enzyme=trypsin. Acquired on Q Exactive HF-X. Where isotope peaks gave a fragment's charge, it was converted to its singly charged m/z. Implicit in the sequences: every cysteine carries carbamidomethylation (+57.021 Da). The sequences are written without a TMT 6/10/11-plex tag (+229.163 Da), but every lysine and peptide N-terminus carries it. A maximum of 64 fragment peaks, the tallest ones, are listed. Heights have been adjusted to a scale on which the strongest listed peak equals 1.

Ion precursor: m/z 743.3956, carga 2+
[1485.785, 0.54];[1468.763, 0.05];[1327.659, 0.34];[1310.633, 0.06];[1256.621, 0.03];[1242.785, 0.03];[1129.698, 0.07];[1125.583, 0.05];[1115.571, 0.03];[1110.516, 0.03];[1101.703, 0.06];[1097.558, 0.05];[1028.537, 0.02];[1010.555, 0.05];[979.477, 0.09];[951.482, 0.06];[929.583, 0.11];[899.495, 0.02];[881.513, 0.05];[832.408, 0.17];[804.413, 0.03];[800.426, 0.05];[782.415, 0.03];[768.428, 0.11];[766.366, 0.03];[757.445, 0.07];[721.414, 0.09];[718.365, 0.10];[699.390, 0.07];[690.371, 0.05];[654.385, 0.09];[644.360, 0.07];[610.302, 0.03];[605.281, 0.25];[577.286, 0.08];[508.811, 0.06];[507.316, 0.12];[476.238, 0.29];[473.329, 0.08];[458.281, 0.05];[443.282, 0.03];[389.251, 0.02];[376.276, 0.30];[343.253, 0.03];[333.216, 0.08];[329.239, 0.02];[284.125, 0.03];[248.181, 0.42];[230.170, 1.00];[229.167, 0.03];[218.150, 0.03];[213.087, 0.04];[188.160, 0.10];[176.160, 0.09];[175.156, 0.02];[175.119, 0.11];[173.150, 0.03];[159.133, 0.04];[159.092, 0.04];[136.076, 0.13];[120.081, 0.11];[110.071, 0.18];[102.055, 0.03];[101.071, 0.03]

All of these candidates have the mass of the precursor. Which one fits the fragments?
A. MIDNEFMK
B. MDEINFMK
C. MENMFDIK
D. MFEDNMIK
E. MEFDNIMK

B, MDEINFMK.

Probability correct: 99%
Ions assigned:
376.28 → y1
507.32 → y2
654.39 → y3
768.43 → y4
881.51 → y5
1010.56 → y6
1125.58 → y7
476.24 → b2
605.28 → b3
718.37 → b4
832.41 → b5
979.48 → b6
1110.52 → b7
333.22 → a1
577.29 → a3
690.37 → a4
804.41 → a5
951.48 → a6
1485.79 → prec
102.06 → Imm-E
120.08 → Imm-F
230.17 → tag ion